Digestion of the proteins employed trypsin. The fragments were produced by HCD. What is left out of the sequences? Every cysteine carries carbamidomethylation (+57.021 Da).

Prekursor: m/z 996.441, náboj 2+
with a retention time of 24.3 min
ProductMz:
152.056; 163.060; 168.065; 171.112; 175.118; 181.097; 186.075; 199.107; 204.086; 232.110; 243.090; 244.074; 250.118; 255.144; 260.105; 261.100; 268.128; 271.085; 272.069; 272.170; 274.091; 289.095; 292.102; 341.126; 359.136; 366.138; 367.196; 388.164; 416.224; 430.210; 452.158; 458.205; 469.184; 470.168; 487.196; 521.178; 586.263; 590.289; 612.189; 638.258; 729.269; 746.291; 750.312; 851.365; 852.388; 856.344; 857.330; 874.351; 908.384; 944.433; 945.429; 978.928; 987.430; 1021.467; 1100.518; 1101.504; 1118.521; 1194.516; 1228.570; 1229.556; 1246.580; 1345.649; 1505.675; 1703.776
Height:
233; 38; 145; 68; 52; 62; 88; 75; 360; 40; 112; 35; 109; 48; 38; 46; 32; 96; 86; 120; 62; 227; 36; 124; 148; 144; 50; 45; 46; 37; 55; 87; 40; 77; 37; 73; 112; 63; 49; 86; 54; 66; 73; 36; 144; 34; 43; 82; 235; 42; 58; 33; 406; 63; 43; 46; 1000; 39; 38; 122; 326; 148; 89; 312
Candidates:
1) QCPTCVQPLGTCSSGSPR - near certain
Modifications: only the fixed ones
Elemental formula: C78H130N26O29S3
Matched intensity: 73%
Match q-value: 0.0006
Precursor neutral mass: 1990.867 Da
Labelled peaks:
175.12  y1
272.17  y2
416.22  y4
590.29  y6
750.31  y7
851.37  y8
908.38  y9
1021.47  y10
1118.52  y11
1246.58  y12
1345.65  y13
1505.68  y14
1703.78  y16
852.39  y16^2
289.10  b2
487.20  b4
746.29  b6
874.35  b7
255.14  y2-NH3
1100.52  y11-H2O
1101.50  y11-NH3
1228.57  y12-H2O
1229.56  y12-NH3
271.09  b2-H2O
272.07  b2-NH3
469.18  b4-H2O
470.17  b4-NH3
729.27  b6-NH3
856.34  b7-H2O
857.33  b7-NH3
261.10  a2
987.43  precursor-H2O^2
171.11  internal-LG
181.10  internal-PT-H2O
199.11  internal-PT
232.11  internal-CV-CO
260.11  internal-CV
341.13  internal-CPT-H2O
359.14  internal-CPT
388.16  internal-CVQ
458.21  internal-PTCV
586.26  internal-PTCVQ